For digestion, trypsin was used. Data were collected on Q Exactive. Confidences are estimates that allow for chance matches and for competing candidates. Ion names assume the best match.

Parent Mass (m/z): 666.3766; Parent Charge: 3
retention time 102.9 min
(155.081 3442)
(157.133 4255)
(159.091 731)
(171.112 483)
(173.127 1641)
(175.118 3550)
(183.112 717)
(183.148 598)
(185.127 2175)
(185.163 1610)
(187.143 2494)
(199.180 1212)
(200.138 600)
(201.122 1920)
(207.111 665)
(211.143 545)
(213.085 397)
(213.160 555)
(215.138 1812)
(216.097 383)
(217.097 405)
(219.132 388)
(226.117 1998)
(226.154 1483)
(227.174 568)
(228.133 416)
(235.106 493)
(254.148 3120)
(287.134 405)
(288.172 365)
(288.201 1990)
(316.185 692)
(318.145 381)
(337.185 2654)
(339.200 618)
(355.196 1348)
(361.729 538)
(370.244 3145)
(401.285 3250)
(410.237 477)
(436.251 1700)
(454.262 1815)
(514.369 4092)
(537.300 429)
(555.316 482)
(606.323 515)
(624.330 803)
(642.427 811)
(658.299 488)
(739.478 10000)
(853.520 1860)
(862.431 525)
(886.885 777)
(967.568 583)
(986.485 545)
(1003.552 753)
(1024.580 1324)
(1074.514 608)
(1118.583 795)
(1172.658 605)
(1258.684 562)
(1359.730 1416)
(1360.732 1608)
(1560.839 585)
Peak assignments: 175.12 [y1], 288.20 [y2], 401.29 [y3], 514.37 [y4], 642.43 [y5], 739.48 [y6], 370.24 [y6^2], 853.52 [y7], 967.57 [y8], 1024.58 [y9], 1258.68 [y11], 1359.73 [y12], 185.13 [b2], 339.20 [b4], 361.73 [y6-NH3^2], 157.13 [a2], 155.08 [internal PG], 173.13 [internal VT-CO], 183.11 [internal VT-H2O], 183.15 [internal IP-CO], 199.18 [internal II-CO], 201.12 [internal VT], 207.11 [internal SF-CO], 211.14 [internal IP], 217.10 [internal SF-H2O], 226.12 [internal PQ], 227.17 [internal II], 235.11 [internal SF], 254.15 [internal PGV], 355.20 [internal PGVT], 454.26 [internal PGVTV], 1360.73 [y12 isotope]
Peptide: AIPGVTVTSFGNNPQIILR - firm
Chemical formula: C90H149N25O26
Monoisotopic mass: 1996.1106 Da
Backbone bonds with an ion: 13 of 18
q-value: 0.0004
Neutral mass: 1996.108 Da